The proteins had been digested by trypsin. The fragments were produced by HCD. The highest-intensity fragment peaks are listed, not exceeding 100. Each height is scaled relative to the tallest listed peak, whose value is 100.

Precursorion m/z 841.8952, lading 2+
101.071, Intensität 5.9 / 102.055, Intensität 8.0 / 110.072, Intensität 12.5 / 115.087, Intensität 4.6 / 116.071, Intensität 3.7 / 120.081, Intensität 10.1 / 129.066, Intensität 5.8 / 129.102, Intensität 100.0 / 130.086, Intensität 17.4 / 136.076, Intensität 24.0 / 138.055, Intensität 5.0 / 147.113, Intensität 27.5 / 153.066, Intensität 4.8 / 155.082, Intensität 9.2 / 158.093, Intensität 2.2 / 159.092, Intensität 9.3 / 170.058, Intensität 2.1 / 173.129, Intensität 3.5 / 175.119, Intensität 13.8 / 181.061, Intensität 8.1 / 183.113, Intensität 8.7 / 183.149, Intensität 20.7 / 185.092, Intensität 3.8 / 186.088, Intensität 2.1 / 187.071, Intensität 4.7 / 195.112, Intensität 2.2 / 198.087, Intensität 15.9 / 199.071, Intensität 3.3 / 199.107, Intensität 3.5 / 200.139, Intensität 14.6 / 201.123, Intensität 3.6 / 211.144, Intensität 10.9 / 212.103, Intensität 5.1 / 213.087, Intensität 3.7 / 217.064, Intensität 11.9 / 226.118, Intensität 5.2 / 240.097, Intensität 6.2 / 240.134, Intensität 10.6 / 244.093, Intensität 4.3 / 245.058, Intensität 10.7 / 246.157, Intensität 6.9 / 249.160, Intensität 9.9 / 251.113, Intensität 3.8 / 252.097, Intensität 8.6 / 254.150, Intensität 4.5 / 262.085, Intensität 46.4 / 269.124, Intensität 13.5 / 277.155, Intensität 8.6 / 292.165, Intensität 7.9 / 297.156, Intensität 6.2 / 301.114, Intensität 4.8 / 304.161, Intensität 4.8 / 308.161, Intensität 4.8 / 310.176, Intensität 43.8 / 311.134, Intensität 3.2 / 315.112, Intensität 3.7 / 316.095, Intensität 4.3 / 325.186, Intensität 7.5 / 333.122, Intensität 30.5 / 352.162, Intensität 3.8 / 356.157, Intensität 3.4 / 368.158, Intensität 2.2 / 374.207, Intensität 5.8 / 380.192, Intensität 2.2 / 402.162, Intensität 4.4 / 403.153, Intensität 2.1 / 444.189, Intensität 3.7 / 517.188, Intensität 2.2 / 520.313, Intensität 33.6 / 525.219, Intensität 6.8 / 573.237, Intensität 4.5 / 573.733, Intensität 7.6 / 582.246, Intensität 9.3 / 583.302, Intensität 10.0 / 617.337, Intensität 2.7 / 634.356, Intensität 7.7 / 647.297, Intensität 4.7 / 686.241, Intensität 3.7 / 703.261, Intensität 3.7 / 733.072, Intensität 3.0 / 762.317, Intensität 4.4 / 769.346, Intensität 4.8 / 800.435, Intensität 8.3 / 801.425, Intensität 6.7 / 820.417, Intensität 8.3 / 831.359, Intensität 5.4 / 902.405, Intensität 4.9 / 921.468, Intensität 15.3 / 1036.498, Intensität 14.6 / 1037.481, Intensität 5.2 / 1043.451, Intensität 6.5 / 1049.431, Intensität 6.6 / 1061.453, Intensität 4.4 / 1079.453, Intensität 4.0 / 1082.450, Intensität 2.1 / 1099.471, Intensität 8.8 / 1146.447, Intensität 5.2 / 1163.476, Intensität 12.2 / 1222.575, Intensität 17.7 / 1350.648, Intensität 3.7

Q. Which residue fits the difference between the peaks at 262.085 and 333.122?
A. The step is 71.037; alanine (A) has residue mass 71.037 and matches it.

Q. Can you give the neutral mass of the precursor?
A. 1681.776 Da [(m/z − 1.00728) × 2].

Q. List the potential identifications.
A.
- M(ox)NAKWDTGENPIYK	0.99

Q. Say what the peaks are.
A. 102.06 [Imm-E]; 129.10 [y1-18]; 130.09 [y1-17]; 136.08 [Imm-Y]; 147.11 [y1]; 158.09 [internal NA-28]; 159.09 [Imm-W]; 183.15 [internal PI-28]; 186.09 [internal NA]; 187.07 [internal GE]; 198.09 [b2-64]; 200.14 [internal AK]; 211.14 [internal PI]; 212.10 [internal NP]; 244.09 [internal EN]; 245.06 [b2-17]; 249.16 [internal IY-28]; 262.09 [b2]; 269.12 [b3-64]; 277.16 [internal IY]; 292.17 [y2-18]; 301.11 [internal GEN]; 310.18 [y2]; 315.11 [b3-18]; 316.10 [b3-17]; 325.19 [internal NPI]; 333.12 [b3]; 374.21 [internal PIY]; 402.16 [internal TGEN]; 444.19 [b4-17]; 520.31 [y4]; 525.22 [b9(2+)]; 573.24 [b10-18(2+)]; 573.73 [b10-17(2+)]; 582.25 [b10(2+)]; 583.30 [b5-64]; 617.34 [y5-17]; 634.36 [y5]; 647.30 [b5]; 762.32 [b6]; 820.42 [y7]; 921.47 [y8]; 1036.50 [y9]; 1049.43 [b9]; 1146.45 [b10-17]; 1163.48 [b10]; 1222.58 [y10]

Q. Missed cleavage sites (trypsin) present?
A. The chain stayed uncut after K4, which makes 1.

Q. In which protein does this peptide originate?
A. Integrin beta-1 (ITGB1, P05556), residues 771 to 784.